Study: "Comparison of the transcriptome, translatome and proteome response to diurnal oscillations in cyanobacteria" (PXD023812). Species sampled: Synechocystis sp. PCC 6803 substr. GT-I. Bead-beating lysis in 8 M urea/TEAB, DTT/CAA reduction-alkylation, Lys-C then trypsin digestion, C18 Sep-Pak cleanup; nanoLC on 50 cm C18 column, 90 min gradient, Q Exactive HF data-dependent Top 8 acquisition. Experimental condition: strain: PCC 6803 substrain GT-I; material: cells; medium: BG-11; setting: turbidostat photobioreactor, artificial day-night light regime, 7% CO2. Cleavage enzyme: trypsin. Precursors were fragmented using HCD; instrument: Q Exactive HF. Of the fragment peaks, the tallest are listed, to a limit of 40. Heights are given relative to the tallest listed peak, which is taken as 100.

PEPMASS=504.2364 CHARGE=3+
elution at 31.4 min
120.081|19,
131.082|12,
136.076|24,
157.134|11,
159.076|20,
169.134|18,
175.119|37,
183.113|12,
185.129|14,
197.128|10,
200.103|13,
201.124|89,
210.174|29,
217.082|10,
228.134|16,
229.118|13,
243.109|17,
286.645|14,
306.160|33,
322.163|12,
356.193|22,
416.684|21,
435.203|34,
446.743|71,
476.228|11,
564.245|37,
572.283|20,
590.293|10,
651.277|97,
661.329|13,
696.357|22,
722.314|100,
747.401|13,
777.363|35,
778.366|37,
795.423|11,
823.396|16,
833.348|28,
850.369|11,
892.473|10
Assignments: y1 (175.119), y2 (306.160), y3 (435.203), y4 (564.245), y5 (651.277), y6 (722.314), y7 (850.369), b2 (228.134), b3 (356.193), b5 (590.293), b6 (661.329), y7-NH3 (833.348), y7-H2O^2 (416.684), b5-H2O (572.283), internal-SA-CO (131.082), internal-SA (159.076), internal-AQ (200.103), internal-SE (217.082), internal-NQ (243.109), imm(F) (120.081)
Peptide matches:
* LNQFSAQASEEMR, 0.99
Mods: none; Molecular formula: C62H99N19O23S; Precursor mass error: -0.5 ppm; Bonds covered: 10 of 12; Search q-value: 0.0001; Protein's organism: Synechocystis sp.; Measured neutral mass: 1509.687 Da